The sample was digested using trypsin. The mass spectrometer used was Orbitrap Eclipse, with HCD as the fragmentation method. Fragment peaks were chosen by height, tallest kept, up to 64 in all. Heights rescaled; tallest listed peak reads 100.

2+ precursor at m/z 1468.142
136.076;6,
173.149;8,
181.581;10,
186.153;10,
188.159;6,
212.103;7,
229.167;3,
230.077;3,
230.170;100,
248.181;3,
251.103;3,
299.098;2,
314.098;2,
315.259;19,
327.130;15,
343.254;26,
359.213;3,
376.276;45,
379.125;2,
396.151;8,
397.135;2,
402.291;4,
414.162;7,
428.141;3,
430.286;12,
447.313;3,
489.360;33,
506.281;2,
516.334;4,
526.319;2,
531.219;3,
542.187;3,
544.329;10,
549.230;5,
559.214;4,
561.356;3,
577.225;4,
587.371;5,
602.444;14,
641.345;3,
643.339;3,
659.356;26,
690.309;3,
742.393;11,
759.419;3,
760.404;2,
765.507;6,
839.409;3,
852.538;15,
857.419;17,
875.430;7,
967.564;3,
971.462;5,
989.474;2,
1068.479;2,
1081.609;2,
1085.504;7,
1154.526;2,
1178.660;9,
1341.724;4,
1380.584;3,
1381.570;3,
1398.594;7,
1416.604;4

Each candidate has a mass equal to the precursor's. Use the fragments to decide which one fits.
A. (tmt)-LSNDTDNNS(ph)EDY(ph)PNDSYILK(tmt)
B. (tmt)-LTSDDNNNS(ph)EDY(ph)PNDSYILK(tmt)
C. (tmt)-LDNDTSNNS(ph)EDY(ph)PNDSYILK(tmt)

A

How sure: very likely
Not ruled out: (tmt)-LSNDT(ph)DNNS(ph)EDYPNDSYILK(tmt) - long shot
Peak assignments, taking the likeliest candidate:
| m/z | ion |
|---|---|
| 230.17 | whole tag |
| 376.28 | y1 |
| 489.36 | y2 |
| 659.36 | b4 |
| 343.25 | b1 |
| 315.26 | a1 |
| 857.42 | b6-H2O |
| 327.13 | int(PND) |
| 852.54 | y5 |
| 602.44 | y3 |
| 430.29 | b2 |
| 742.39 | b5-H2O |
| 544.33 | b3 |
| 1178.66 | y8 |
| 212.10 | int(PN) |
| 875.43 | b6 |
| 414.16 | int(PNDS) |
| 1085.50 | b8-H2O |
| 136.08 | immonium Y |
| 765.51 | y4 |
| 971.46 | b7-H2O |
| 516.33 | a3 |
| 1416.60 | b11-H3PO4 |
| 577.23 | int(PNDSY) |
| 402.29 | a2 |
| 690.31 | int(PNDSYI) |
| 641.35 | b4-H2O |
| 967.56 | y6 |
| 230.08 | int(ND) |
| 251.10 | int(SY) |
| 989.47 | b7 |
| 526.32 | b3-H2O |
| 1081.61 | y7 |
| 760.40 | b5 |